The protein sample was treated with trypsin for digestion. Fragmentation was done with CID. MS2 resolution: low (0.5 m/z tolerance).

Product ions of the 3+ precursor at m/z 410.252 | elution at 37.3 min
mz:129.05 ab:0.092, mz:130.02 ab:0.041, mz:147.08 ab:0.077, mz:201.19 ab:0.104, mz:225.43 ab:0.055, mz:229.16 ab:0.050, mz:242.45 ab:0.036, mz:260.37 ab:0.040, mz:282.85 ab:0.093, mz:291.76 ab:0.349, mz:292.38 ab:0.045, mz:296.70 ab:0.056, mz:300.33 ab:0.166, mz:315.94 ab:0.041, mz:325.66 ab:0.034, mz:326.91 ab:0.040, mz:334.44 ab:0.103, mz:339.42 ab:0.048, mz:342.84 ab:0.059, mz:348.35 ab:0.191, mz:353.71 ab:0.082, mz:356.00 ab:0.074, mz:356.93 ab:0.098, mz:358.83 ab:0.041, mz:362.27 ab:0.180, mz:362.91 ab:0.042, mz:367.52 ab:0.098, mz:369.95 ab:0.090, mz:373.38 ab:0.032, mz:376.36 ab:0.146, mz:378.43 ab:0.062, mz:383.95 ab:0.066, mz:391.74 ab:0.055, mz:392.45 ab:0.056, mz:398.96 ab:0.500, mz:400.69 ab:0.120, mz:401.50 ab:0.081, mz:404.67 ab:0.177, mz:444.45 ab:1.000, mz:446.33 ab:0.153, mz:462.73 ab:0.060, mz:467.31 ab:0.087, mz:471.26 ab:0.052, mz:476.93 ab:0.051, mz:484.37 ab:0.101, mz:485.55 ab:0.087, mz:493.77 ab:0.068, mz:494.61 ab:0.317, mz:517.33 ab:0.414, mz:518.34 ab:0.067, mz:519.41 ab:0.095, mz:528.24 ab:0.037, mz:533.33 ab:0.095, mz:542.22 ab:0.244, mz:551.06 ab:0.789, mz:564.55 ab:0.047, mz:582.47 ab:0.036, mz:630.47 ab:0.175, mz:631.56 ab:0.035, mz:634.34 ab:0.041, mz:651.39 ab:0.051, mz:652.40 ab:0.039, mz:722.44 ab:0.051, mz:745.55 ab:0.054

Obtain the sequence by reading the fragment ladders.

Precursor (3+) at m/z 410.252: neutral mass 1227.734 Da.

Start at 19.018 (water plus a proton) and follow the y series from the C-terminus:
y1 147.08: +128.06 = K/Q
y2 260.37: +113.29 = L/I
y3 446.33: +185.96 = W
y4 517.33: +71.00 = A
y5 630.47: +113.14 = L/I
y6 745.55: +115.08 = D
Gap between the last y ion and the whole peptide (MH+): 483.19 = an open gap

Combined: <483.19>DLAWL(K/Q). These steps give only the mass of each gap. Each L may be isoleucine.

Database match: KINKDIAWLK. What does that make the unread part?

KINK weighs 483.317, for the gap of 483.19.
Whole peptide: calculated 1227.734 Da, measured 1227.734.

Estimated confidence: 99%
Peak assignments: 147.08 [y1] | 260.37 [y2] | 446.33 [y3] | 517.33 [y4] | 630.47 [y5] | 315.94 [y5 2+] | 745.55 [y6] | 373.38 [y6 2+] | 494.61 [y8 2+] | 551.06 [y9 2+] | 484.37 [b4] | 300.33 [b5 2+] | 356.93 [b6 2+] | 392.45 [b7 2+] | 129.05 [y1-H2O] | 467.31 [b4-NH3] | 404.67 [precursor-H2O 3+] | 518.34 [y4 13C] | 631.56 [y5 13C]